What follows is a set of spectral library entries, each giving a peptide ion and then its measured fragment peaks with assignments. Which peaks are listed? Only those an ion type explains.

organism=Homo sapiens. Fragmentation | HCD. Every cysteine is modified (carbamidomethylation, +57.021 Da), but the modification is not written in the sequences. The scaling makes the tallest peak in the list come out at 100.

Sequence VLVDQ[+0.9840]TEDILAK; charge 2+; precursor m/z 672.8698
(129.10 7.2) [y1-H2O]
(130.09 4.8) [y1-NH3]
(147.11 9.8) [y1]
(185.16 100.0) [a2]
(187.11 4.3) [int. VD-CO]
(213.16 67.7) [b2]
(215.10 6.7) [int. VD]
(218.15 10.9) [y2]
(245.08 5.6) [int. DQ[+0.9840]]
(328.19 4.1) [int. LVD]
(331.23 18.3) [y3]
(344.14 5.5) [int. VDQ[+0.9840]]
(346.12 12.9) [int. DQ[+0.9840]T]
(358.16 3.7) [int. EDI]
(444.32 8.3) [y4]
(459.21 6.1) [int. TEDI]
(475.17 4.7) [int. DQ[+0.9840]TE]
(559.35 8.8) [y5]
(789.44 8.8) [y7]
(918.48 10.6) [y8]
(1033.50 28.5) [y9]
(1132.57 22.1) [y10]
Chance of being right: 99%

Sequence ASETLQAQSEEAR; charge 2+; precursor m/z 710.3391
(102.06 18.9) [imm. E]
(131.08 8.8) [a2]
(141.07 7.1) [b2-H2O]
(159.08 17.5) [b2]
(175.12 23.5) [y1]
(213.09 14.4) [int. ET-H2O]
(231.10 5.2) [int. ET]
(246.15 7.6) [y2]
(270.11 17.9) [b3-H2O]
(371.16 27.8) [b4-H2O]
(375.20 5.2) [y3]
(389.17 19.2) [b4]
(474.25 6.5) [a5]
(484.24 6.2) [b5-H2O]
(502.25 5.4) [b5]
(504.24 5.6) [y4]
(591.27 22.3) [y5]
(612.29 5.4) [b6-H2O]
(701.34 4.9) [b7]
(719.33 47.3) [y6]
(790.37 100.0) [y7]
(901.40 18.7) [y8-NH3]
(918.43 80.1) [y8]
(1031.52 35.3) [y9]
(1132.54 19.5) [y10]
(1261.61 5.1) [y11]
Chance of being right: 99%

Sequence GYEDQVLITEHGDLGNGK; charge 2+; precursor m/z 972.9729
(129.10 8.4) [y1-H2O]
(136.08 18.7) [imm. Y]
(193.10 36.7) [a2]
(204.13 16.3) [y2]
(221.09 31.7) [b2]
(244.09 14.5) [int. DQ]
(318.18 8.2) [y3]
(343.16 13.2) [int. DQV]
(350.13 11.7) [b3]
(355.13 16.1) [int. EDQ-H2O]
(373.14 13.5) [int. EDQ]
(375.20 21.5) [y4]
(465.16 20.0) [b4]
(488.28 32.4) [y5]
(593.22 18.0) [b5]
(660.33 30.0) [y7]
(664.30 8.5) [a6]
(674.28 12.7) [b6-H2O]
(692.29 37.6) [b6]
(740.89 8.1) [y14++]
(797.39 49.8) [y8]
(805.38 20.1) [b7]
(908.43 9.9) [y9-H2O]
(918.47 9.5) [b8]
(926.43 23.7) [y9]
(964.45 13.6) [precursor-NH3++]
(1009.47 8.3) [y10-H2O]
(1010.45 12.3) [y10-NH3]
(1027.48 100.0) [y10]
(1123.54 11.9) [y11-NH3]
(1140.57 74.5) [y11]
(1235.63 11.6) [y12-H2O]
(1253.65 82.5) [y12]
(1352.73 28.5) [y13]
Chance of being right: 99%

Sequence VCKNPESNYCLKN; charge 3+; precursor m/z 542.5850
(102.06 19.8) [imm. E]
(133.04 77.5) [imm. C(cam)]
(133.06 45.7) [y1]
(136.08 100.0) [imm. Y]
(232.11 21.4) [a2]
(243.14 15.5) [y2-H2O]
(260.11 55.2) [b2]
(261.16 89.6) [y2]
(291.64 28.5) [b5-NH3++]
(365.14 23.9) [int. SNY]
(374.24 30.9) [y3]
(403.18 66.9) [int. CKN]
(502.25 57.5) [b4]
(534.27 50.8) [y4]
(697.33 23.1) [y5]
(811.37 15.3) [y6]
(898.41 41.5) [y7]
(1107.48 22.4) [y9-NH3]
(1124.50 50.0) [y9]
(1238.54 18.6) [y10]
Chance of being right: 99%

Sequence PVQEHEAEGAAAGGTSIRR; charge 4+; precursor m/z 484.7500
(110.07 15.7) [imm. H]
(169.13 62.2) [a2]
(175.12 21.1) [y1]
(197.13 22.0) [b2]
(296.15 26.8) [b5++]
(360.67 42.9) [b6++]
(373.72 27.2) [y7++]
(396.19 19.8) [b7++]
(409.24 25.2) [y8++]
(444.75 42.5) [y9++]
(480.27 15.0) [y10++]
(494.92 14.7) [y15+++]
(495.25 20.6) [y15+++ M+1]
(508.78 100.0) [y11++]
(564.30 13.7) [y12-H2O++]
(573.30 69.0) [y12++]
(591.29 16.6) [b5]
(608.82 76.4) [y13++]
(613.64 42.1) [y18+++]
(664.33 13.3) [y14-H2O++]
(672.37 15.3) [y6-NH3]
(673.34 46.2) [y14++]
(741.87 25.3) [y15++]
(806.39 13.7) [y16++]
(806.90 18.7) [y16++ M+1]
Chance of being right: 90%

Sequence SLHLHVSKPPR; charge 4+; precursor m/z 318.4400
(110.07 81.6) [imm. H]
(173.13 78.1) [a2]
(175.12 56.0) [y1]
(185.12 24.2) [y3++]
(209.14 8.5) [int. HV-CO]
(216.14 17.0) [int. SK]
(223.16 17.7) [int. LH-CO]
(237.14 11.2) [int. HV]
(251.15 47.9) [int. LH]
(255.15 8.9) [y2-NH3]
(272.17 54.1) [y2]
(338.19 9.6) [b3]
(351.22 8.9) [y3-H2O]
(352.20 10.9) [y3-NH3]
(357.55 23.9) [y9+++]
(369.23 100.0) [y3]
(388.21 16.3) [int. HLH]
(410.75 10.3) [y7++]
(467.29 9.2) [y8++]
(497.32 15.9) [y4]
(584.36 43.3) [y5]
(683.43 18.9) [y6]
Chance of being right: 99%